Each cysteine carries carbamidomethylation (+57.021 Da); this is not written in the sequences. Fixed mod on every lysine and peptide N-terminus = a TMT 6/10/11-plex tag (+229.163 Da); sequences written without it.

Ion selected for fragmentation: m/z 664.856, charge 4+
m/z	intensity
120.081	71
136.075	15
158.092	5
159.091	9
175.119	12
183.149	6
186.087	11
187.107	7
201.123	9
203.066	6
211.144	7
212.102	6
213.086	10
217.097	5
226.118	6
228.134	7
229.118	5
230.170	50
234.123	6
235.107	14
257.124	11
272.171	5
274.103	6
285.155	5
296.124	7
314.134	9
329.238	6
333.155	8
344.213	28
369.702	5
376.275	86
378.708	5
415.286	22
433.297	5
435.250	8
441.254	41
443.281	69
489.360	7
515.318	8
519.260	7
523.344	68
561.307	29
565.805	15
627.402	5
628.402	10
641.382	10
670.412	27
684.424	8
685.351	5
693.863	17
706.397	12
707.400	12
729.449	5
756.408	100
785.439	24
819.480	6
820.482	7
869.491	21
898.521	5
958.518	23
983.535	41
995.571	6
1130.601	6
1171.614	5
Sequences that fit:
1. NVPTDINFANAVSDALDFFK (99%)
Formula: C116[13C]8H188N26[15N]2O36 | Theoretical neutral mass: 2655.3950 Da | Explained intensity: 71% | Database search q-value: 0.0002 | Neutral mass: 2655.395 Da | Residues whose order the peaks leave open: P3-T4, A9-V12, S13-A15
Identified fragments:
ion	m/z
y1	376.28
y2	523.34
y3	670.41
y4	785.44
y5	898.52
y8	1171.61
b1	344.21
b2	443.28
b4	641.38
b5	756.41
b6	869.49
b7	983.54
b8	1130.60
y5-NH3++	441.25
a2	415.29
internal-AN-CO	158.09
internal-AN	186.09
internal-VS	187.11
internal-DI-CO	201.12
internal-SD	203.07
internal-IN	228.13
internal-DI	229.12
internal-ANA	257.12
internal-SDA	274.10
internal-NAV	285.16
internal-PTD-H2O	296.12
internal-PTD	314.13
internal-NFA	333.16
Imm-F	120.08
intact tag	230.17

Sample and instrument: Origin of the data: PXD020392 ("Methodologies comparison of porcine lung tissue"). In terms of species, the sample is from Sus scrofa domesticus. Recorded for this sample: material: lung tissue; tmt mix: control and hydrogen sulfide inhalation lung samples; fraction: fraction 4. Protein cleavage by trypsin. Fragmentation by HCD; spectra measured on Orbitrap Fusion Lumos.